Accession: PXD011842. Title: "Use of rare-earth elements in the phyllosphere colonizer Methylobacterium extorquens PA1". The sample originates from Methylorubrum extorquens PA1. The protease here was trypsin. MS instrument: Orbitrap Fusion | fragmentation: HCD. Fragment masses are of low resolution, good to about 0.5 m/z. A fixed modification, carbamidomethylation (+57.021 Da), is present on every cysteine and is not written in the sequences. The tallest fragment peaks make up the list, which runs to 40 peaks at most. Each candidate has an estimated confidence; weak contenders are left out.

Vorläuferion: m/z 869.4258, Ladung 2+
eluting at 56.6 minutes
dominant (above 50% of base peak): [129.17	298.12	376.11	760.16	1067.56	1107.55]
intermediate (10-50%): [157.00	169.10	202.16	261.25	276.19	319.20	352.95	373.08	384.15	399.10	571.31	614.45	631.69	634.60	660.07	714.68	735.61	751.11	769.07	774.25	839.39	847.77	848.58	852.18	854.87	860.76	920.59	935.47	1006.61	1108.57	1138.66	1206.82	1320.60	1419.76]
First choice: (+43.01)-FKVNVTAAETADDASR (moderate); or FK(+43.01)VNVTAAETADDASR (very low)
Assigned peaks under the best match:
| m/z | ion |
|---|---|
| 1107.55 | y_11 |
| 1320.60 | y_13 |
| 1108.57 | y_11 iso1 |
| 860.76 | prec-H2O++ |
| 1419.76 | y_14 |
| 319.20 | b_2 |
| 631.69 | b_5 |
| 1006.61 | y_10 |
| 735.61 | y_7 |
| 1206.82 | y_12 |
| 634.60 | y_6 |
| 614.45 | b_5-NH3 |
| 935.47 | y_9 |
| 714.68 | b_6-H2O |